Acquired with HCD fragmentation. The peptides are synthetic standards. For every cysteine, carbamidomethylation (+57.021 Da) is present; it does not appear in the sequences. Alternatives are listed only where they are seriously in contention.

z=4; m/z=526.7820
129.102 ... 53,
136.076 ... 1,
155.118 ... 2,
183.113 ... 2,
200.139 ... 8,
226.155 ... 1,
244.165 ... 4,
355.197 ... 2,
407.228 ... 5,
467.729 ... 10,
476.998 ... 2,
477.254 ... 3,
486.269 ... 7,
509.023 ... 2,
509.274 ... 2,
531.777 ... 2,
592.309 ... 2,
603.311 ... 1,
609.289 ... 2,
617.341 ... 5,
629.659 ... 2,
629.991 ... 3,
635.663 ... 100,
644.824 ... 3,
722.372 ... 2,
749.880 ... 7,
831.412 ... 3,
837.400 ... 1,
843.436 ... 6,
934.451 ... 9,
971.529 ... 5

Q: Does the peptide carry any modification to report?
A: Modifications to report: none.

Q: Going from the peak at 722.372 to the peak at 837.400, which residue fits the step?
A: A gap of 115.028 fits aspartate (D), residue mass 115.027.

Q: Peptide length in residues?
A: Residue count: 18.

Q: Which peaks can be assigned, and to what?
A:
y1-H2O	129.102
immonium Y	136.076
b2-NH3	183.113
b2	200.139
y2-H2O	226.155
y2	244.165
internal PEK	355.197
y3	407.228
y8++	467.729
y16++++	476.998
y16++++ isotope	477.254
y17++++	509.023
y17++++ isotope	509.274
y9++	531.777
y15+++	603.311
y5	609.289
internal PYRSL	617.341
y16+++	635.663
y11++	644.824
y6	722.372
y7	837.400
y8	934.451

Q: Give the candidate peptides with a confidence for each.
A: AKPYRSLPEKPDISDYPK
ID confidence: firm